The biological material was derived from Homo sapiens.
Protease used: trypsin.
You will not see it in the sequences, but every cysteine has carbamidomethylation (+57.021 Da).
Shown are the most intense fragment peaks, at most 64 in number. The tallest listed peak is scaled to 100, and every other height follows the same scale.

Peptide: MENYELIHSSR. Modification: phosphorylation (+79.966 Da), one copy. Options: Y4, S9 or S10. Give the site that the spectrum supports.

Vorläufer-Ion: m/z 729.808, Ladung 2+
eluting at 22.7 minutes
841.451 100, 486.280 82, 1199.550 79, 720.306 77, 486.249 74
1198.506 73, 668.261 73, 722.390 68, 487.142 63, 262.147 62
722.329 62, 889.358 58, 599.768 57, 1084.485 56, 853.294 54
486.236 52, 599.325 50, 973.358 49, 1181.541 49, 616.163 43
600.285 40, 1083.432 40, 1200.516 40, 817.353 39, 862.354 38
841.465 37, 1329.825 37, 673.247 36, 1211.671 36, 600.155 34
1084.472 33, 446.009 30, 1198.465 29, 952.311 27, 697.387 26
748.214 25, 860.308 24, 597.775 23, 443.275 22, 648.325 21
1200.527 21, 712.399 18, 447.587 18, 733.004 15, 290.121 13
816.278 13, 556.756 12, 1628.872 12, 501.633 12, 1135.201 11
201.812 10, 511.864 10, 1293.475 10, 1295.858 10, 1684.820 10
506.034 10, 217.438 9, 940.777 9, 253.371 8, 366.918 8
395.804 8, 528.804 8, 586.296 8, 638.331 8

So it is Y4: MENY(ph)ELIHSSR. Evidence: y4 at 486.236, y5 at 599.325 and y7 at 841.451. Fits Y4. Does not fit S9. The assignment to Y4 agrees with y2 at 262.147, y4 at 486.236 and y7 at 841.451, while the assignment to S10 does not.

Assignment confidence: secure, 99%
Fragment ions: 262.147 = y2, 486.236 = y4, 599.325 = y5, 599.768 = y9²⁺, 600.155 = b4-H2O, 712.399 = y6, 841.451 = y7, 973.358 = b7, 1084.485 = y8, 1198.506 = y9